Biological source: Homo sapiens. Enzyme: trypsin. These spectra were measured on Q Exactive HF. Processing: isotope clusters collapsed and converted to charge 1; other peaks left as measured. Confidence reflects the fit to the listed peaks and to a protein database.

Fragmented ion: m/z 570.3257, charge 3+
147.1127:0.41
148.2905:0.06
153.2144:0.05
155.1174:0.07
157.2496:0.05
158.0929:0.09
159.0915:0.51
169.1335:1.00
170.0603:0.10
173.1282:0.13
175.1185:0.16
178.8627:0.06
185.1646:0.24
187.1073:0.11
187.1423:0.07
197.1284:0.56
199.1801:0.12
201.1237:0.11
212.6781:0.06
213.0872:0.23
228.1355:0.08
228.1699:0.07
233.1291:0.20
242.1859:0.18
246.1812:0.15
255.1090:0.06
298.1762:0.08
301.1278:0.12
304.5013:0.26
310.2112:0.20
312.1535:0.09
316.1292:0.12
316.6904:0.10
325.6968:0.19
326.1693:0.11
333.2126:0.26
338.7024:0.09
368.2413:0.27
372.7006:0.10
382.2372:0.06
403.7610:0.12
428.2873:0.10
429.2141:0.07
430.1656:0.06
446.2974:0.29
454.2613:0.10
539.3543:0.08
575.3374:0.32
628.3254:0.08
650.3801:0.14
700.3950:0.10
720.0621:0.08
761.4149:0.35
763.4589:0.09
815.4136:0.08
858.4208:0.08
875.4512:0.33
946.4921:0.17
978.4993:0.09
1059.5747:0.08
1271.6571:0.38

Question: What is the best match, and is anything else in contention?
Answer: PVIKPDIANWELSVK 99%

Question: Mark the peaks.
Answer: 169.13 is a2 | 197.13 is b2 | 159.09 is Imm-W | 147.11 is y1 | 1271.66 is y11 | 761.41 is y6 | 875.45 is y7 | 575.34 is y5 | 446.30 is y4 | 333.21 is y3 | 213.09 is internal PD | 310.21 is b3 | 325.70 is b6++ | 242.19 is internal IK | 946.49 is y8 | 246.18 is y2 | 650.38 is b6 | 173.13 is internal LS-CO | 301.13 is internal NW | 316.13 is internal WE | 326.17 is internal PDI | 201.12 is internal LS | 187.11 is internal SV | 454.26 is internal IKPD | 372.70 is y6-NH3++ | 316.69 is b6-H2O++ | 428.29 is y4-H2O | 700.40 is y12++ | 763.46 is b7 | 1059.57 is y9 | 858.42 is y7-NH3 | 429.21 is internal WEL | 228.17 is y2-H2O | 382.24 is b7++